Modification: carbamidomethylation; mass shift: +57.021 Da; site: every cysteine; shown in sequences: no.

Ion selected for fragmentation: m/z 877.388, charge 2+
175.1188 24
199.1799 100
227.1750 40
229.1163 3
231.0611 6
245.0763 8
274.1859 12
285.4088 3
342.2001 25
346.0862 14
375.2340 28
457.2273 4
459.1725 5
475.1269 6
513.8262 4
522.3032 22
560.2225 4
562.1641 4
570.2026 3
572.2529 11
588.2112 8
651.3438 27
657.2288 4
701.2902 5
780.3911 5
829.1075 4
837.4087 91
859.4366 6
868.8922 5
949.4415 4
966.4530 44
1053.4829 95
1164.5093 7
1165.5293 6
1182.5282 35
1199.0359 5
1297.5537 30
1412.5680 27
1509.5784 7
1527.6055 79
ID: LLDDDESEGEEFTVR (prob. 99%)
Modifications: none
Molecular formula: C73H112N18O32
Explained intensity: 93%
Bonds covered: 13 of 14
From protein: Recombining binding protein suppressor of hairless (RBPJ, Q06330)
Location: 224-238
Precursor neutral mass: 1752.761 Da
Stretches of unproven order: none
Fragment matches: 199.1799 a2 | 1053.4829 y9 | 837.4087 y7 | 1527.6055 y13 | 966.4530 y8 | 227.1750 b2 | 1182.5282 y10 | 1297.5537 y11 | 375.2340 y3 | 1412.5680 y12 | 651.3438 y5 | 342.2001 b3 | 175.1188 y1 | 522.3032 y4 | 346.0862 internal DDD | 274.1859 y2 | 572.2529 b5 | 245.0763 internal DE | 1509.5784 y13-H2O | 1164.5093 y10-H2O | 475.1269 internal DDDE | 231.0611 internal DD | 780.3911 y6 | 701.2902 b6 | 459.1725 internal LDDD | 457.2273 b4 | 229.1163 internal LD

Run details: Species of origin: Homo sapiens. Fragmentation | HCD.